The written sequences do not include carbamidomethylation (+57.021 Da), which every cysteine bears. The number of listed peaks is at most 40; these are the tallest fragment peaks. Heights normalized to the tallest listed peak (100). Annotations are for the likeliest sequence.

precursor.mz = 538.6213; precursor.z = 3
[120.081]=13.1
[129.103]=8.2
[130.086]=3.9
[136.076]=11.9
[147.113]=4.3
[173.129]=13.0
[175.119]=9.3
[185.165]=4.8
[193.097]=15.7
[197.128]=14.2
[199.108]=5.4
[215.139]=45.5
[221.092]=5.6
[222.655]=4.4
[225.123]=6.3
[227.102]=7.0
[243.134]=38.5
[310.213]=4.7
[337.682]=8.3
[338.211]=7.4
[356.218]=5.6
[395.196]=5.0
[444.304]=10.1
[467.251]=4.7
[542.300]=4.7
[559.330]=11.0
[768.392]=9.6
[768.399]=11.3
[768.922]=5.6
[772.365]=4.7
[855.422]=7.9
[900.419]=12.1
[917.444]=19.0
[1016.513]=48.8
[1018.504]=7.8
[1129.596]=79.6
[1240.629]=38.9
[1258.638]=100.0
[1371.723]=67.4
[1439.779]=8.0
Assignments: 175.12 y1 +R | 444.30 y3 +RI | 222.66 y3++ | 559.33 y4 +D | 337.68 y5++ +D | 395.20 y6++ +D | 917.44 y7 +Q | 1016.51 y8 +V | 1129.60 y9 +L | 1258.64 y10 +E | 1371.72 y11 +I | 243.13 b2 +EL | 356.22 b3 +I | 542.30 y4-NH3 | 772.37 y6-NH3 | 900.42 y7-NH3 | 1240.63 y10-H2O | 225.12 b2-H2O | 338.21 b3-H2O | 467.25 b4-H2O | 215.14 a2
Ranked matches:
1) ELIELVQDDDRIR, confident, 99%
Modifications: none | Molecular formula: C68H116N20O25 | Monoisotopic mass: 1612.8420 Da | Bonds covered: 10 of 12 | Neutral mass: 1612.842 Da | Residues whose order the peaks leave open: E1-L2, R11-I12

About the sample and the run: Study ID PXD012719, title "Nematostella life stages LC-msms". Sample source (organism): Nematostella vectensis. Protein digestion was performed with trypsin. Spectrometer: Q Exactive. Note that fragments of known charge are reported as if singly charged.